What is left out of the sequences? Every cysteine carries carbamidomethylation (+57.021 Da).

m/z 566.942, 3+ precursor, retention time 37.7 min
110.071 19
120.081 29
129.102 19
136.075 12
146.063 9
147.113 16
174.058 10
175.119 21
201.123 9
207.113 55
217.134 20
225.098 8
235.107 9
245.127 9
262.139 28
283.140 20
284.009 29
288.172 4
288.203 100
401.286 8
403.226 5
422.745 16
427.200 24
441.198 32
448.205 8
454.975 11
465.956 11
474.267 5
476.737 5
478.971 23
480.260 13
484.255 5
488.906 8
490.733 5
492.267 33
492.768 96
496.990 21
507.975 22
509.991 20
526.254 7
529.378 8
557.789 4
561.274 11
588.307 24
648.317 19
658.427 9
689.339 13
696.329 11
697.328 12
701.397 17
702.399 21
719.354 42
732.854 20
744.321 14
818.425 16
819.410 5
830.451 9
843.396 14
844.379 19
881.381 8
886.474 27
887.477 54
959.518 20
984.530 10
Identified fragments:
- Imm-H, 110.071
- Imm-F, 120.081
- y(1)-H2O, 129.102
- y(1), 147.113
- a(2), 207.113
- b(2), 235.107
- y(2), 262.139
- b(8)++, 441.198
- y(4), 448.205
- y(14)+++, 488.906
- b(9)++, 490.733
- b(10)++, 526.254
- precursor-NH3+++, 561.274
- y(6), 648.317
- y(13)++, 689.339
- y(7), 719.354
- y(14)++, 732.854
- b(7), 744.321
- y(8), 818.425
- b(8), 881.381
What it could be:
- SFSHDGLHVASLADDK - 99%
Elemental formula: C73H111N21O26 | Theoretical neutral mass: 1697.8009 Da | Cleavages seen: 9 of 15 | From protein: WD repeat and SOCS box-containing protein 1 (WSB1, Q9Y6I7) | Residues: 318-333 | Organism: Homo sapiens | Precursor neutral mass: 1697.804 Da | Residues whose order the peaks leave open: S1-F2, H4-L7, S11-L12, A13-D14

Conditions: The material is from Homo sapiens. Tandem mass spectra were obtained by HCD.